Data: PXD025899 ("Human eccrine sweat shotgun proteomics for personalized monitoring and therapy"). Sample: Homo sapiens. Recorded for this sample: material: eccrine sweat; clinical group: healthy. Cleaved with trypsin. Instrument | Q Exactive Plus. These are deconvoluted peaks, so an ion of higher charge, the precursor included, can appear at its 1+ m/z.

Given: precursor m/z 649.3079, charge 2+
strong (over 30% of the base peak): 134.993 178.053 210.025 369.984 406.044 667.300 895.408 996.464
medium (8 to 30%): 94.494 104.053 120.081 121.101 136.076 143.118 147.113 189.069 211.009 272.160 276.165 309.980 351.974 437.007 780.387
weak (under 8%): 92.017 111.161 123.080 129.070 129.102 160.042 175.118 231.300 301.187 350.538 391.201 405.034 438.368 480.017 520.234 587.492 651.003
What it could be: {"MGITDIFDETR": "99%"}
Mods: none; Monoisotopic mass: 1296.6020 Da; Precursor error: -0.6 ppm; Bond coverage: 8 of 10; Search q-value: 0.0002; Protein's organism: Homo sapiens; Observed mass: 1296.601 Da; Peptide ends: one end was not made by the enzyme; Stretches of unproven order: M1-G2, D8-E9
What each peak is:
m/z 104.053: M immonium
m/z 120.081: F immonium
m/z 175.118: y1
m/z 189.069: b2
m/z 272.160: internal GIT
m/z 276.165: y2
m/z 520.234: y4
m/z 667.300: y5
m/z 780.387: y6
m/z 895.408: y7
m/z 996.464: y8